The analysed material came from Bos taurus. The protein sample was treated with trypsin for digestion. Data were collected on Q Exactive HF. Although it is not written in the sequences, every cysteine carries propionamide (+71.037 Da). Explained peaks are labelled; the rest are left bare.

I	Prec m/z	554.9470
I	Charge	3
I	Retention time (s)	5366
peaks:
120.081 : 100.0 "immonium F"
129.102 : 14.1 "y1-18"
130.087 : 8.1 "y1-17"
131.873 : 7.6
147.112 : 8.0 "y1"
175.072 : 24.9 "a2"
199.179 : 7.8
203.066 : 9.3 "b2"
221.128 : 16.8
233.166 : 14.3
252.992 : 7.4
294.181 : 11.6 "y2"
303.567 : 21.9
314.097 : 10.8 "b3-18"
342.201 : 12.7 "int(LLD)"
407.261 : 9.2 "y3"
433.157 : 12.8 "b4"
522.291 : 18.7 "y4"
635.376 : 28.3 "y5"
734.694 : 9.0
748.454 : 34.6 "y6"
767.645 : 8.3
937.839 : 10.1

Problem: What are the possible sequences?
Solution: DSETFSTFLLDLFK
Probability: 99%

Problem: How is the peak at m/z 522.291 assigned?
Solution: The peak at m/z 522.291 is the ion y4, which here means the last 4 residues (DLFK), charge 1+.

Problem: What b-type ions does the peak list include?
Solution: b2 and b4.